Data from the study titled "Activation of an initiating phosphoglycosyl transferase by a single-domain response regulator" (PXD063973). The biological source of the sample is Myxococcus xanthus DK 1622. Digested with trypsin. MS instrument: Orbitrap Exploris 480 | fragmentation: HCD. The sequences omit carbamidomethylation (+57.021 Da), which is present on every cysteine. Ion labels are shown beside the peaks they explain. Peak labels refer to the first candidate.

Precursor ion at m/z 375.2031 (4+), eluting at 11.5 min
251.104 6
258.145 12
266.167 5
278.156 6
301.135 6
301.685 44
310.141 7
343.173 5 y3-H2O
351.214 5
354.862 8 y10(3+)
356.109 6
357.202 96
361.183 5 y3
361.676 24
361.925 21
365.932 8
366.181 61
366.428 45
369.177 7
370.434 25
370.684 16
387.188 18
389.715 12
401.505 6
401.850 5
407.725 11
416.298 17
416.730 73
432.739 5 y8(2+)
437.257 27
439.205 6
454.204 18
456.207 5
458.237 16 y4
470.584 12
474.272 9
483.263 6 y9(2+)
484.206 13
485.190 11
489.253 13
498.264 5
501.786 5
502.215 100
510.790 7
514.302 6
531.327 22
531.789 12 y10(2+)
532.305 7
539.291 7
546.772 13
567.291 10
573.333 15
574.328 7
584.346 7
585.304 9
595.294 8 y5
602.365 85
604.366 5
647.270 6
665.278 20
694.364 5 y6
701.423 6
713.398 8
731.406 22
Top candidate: AQVHPTAVVHPDAR
Chance of being right: 0.90
Modifications: none | Formula: C65H104N22O19 | Calculated monoisotopic mass: 1496.7848 Da | Mass error: -1.0 ppm | Matched intensity: 6% | Organism: Myxococcus xanthus | Precursor neutral mass: 1496.783 Da | Order taken from the database: A1-H4, A7-V8, D12-R14
Likely also present: KEEDYTEADRLK/4 at m/z 374.94, with 258.145 b2 | 387.188 b3 | 416.298 y3 | 502.215 b4 | 531.327 y4 | 602.365 y5 | 665.278 b5 | 731.406 y6